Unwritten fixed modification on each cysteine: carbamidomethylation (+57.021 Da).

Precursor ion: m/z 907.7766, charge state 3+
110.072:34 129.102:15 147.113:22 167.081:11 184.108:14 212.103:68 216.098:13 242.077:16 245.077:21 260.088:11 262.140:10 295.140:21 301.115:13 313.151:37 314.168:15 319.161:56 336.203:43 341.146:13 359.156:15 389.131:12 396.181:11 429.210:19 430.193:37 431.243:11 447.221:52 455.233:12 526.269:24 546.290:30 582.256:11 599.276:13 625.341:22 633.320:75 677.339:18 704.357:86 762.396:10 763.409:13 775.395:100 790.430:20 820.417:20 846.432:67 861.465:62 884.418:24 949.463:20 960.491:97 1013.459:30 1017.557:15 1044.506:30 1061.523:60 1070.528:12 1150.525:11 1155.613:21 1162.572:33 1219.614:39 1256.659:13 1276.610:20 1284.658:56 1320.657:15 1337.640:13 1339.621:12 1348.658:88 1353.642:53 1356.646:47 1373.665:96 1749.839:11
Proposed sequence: VVHPPM[Oxidation]LAVGSDEPNTTNAAASVQGDK
Probability: 99%
Competing matches: n/a
Elemental formula: C114H185N33O42S
Calculated mass: 2720.3076 Da
Mass error: +0.2 ppm
Bonds covered: 19 of 26
Residues whose order the peaks leave open: V1-H3, P4-M6, V9-G10, S11-D12, T17-N18
Matched peaks:
* 110.072 = imm(H)
* 129.102 = y1-H2O
* 147.113 = y1
* 184.108 = PN-CO internal
* 212.103 = PN internal
* 216.098 = NT internal
* 242.077 = GSD-H2O internal
* 245.077 = DE internal
* 260.088 = GSD internal
* 262.140 = y2
* 295.140 = PNT-H2O internal
* 301.115 = QGD internal
* 313.151 = PNT internal
* 319.161 = y3
* 336.203 = b3
* 341.146 = EPN internal
* 359.156 = VGSD internal
* 389.131 = GSDE internal
* 429.210 = y4-H2O
* 430.193 = y4-NH3
* 431.243 = VHPP internal
* 447.221 = y4
* 455.233 = PPM[Oxidation]L internal
* 526.269 = PPM[Oxidation]LA internal
* 546.290 = y5
* 599.276 = PNTTNA internal
* 625.341 = PPM[Oxidation]LAV internal
* 633.320 = y6
* 677.339 = b6
* 704.357 = y7
* 775.395 = y8
* 790.430 = b7
* 846.432 = y9
* 861.465 = b8
* 1017.557 = b10
* 1061.523 = y11
* 1155.613 = b12-CH4SO
* 1162.572 = y12
* 1219.614 = b12
* 1276.610 = y13
* 1284.658 = b13-CH4SO
* 1320.657 = a13
* 1348.658 = b13
* 1356.646 = y14-NH3
* 1373.665 = y14

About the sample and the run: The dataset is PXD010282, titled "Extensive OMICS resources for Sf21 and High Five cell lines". The study's record names Spodoptera frugiperda and Trichoplusia ni. Recorded for this sample: strain: Sf21; material: cells; extract: tryptic peptides, high pH reversed-phase prefractionated; method: MaxQuant Andromeda peak list, HCD FTMS. The sample was digested using trypsin. Peaks come from MaxQuant's processed lists, in which most multiply charged fragments are given as 1+.